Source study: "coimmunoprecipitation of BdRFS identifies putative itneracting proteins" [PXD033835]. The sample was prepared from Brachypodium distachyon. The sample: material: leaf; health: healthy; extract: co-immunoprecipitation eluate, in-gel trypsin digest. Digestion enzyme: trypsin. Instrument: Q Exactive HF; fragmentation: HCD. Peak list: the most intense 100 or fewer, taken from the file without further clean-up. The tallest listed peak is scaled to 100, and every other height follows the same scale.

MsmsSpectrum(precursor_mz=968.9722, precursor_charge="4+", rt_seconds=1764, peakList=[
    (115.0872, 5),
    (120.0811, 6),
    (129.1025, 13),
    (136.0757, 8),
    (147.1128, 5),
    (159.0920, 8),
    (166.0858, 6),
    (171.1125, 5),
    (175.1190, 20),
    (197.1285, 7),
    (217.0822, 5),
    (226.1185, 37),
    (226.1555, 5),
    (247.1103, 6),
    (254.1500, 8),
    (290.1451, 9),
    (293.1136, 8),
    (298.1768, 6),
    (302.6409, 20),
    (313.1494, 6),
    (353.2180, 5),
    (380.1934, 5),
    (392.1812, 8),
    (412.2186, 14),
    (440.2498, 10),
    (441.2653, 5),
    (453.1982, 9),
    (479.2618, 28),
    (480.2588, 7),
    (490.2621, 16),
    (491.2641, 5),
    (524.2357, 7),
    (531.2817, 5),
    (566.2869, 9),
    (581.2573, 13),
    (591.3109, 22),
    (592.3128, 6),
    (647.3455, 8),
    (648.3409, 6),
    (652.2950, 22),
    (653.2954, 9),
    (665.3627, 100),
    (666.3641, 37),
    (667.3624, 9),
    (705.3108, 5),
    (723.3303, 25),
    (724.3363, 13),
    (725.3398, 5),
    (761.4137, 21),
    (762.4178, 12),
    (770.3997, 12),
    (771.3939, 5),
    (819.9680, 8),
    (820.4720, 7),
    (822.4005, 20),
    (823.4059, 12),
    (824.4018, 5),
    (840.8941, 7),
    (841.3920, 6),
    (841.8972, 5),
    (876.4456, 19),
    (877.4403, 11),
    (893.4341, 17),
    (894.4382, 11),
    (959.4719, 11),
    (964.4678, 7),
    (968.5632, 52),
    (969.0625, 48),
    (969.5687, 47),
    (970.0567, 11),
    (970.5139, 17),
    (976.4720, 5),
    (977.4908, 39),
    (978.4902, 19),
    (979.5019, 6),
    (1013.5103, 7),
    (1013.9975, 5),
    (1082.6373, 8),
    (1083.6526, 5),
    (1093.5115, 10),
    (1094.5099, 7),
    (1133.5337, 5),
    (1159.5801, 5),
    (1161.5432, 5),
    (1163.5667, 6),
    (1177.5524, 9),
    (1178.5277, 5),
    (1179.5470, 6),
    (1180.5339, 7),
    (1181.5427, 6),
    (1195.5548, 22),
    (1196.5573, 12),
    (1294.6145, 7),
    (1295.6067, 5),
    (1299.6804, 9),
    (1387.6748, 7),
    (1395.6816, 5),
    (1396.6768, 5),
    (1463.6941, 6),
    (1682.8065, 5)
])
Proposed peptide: VSPQPGVPPEEAGAAVAAESSTGTWTTVW(+31.99)TDGLTSLDR (prob. 0.40)
Precursor neutral mass: 3871.860 Da
What each peak is:
m/z 159.0920: immonium W
m/z 175.1190: y1+
m/z 254.1500: int. PGV
m/z 290.1451: y2+
m/z 313.1494: int. SPQ
m/z 380.1934: int. PQPG
m/z 412.2186: b4+
m/z 453.1982: int. PPEE
m/z 479.2618: int. PQPGV
m/z 490.2621: y4+
m/z 491.2641: y4+ isotope
m/z 524.2357: int. PPEEA
m/z 566.2869: b6+
m/z 581.2573: int. PPEEAG
m/z 591.3109: y5+
m/z 592.3128: y5+ isotope
m/z 647.3455: b7-H2O+
m/z 648.3409: b7-NH3+
m/z 665.3627: b7+
m/z 666.3641: b7+ isotope
m/z 667.3624: b7+ 2nd isotope
m/z 761.4137: y7+
m/z 762.4178: y7+ isotope
m/z 876.4456: y8+
m/z 959.4719: y9-H2O+
m/z 964.4678: precursor-H2O++++
m/z 977.4908: y9+
m/z 978.4902: y9+ isotope
m/z 979.5019: y9+ 2nd isotope
m/z 1177.5524: y10-H2O+
m/z 1178.5277: y10-NH3+
m/z 1195.5548: y10+
m/z 1196.5573: y10+ isotope
m/z 1294.6145: y11+
m/z 1295.6067: y11+ isotope
m/z 1387.6748: b15+
m/z 1395.6816: y12+
m/z 1396.6768: y12+ isotope
m/z 1682.8065: y14+